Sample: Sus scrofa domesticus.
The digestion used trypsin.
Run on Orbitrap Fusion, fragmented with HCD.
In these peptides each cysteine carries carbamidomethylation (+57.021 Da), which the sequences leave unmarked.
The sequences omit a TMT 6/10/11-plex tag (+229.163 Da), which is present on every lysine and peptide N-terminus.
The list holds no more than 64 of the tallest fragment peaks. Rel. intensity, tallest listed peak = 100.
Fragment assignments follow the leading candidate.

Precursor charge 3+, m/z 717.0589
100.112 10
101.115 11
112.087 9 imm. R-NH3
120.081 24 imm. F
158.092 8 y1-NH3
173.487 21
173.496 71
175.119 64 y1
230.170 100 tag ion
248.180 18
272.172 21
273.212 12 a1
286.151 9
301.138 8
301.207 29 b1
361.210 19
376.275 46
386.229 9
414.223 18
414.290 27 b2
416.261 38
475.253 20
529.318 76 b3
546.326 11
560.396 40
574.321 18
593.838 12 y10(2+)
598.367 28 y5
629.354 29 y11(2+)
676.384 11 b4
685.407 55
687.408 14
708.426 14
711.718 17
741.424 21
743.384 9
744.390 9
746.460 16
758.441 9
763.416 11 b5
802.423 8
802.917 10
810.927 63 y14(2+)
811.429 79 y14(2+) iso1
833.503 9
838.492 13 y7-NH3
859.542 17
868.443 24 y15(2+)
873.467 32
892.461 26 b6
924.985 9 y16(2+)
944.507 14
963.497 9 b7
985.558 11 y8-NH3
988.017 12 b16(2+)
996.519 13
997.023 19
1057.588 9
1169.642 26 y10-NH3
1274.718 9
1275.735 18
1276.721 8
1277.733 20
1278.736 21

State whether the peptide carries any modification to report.
No, none.

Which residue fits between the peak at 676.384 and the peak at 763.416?
Observed difference: 87.032. Matching residue: serine (S). Residue mass: 87.032.

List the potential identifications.
1. ALDFSEAPSFTRPLVNR (confidence 99%)
Apparently also in the isolation window: MNVLADALK/2 at m/z 716.93, with 376.28 = y1, 475.25 = b2, 560.40 = y3, 574.32 = b3, 687.41 = b4, 746.46 = y5, 758.44 = b5, 859.54 = y6, 873.47 = b6, 944.51 = b7, 1057.59 = b8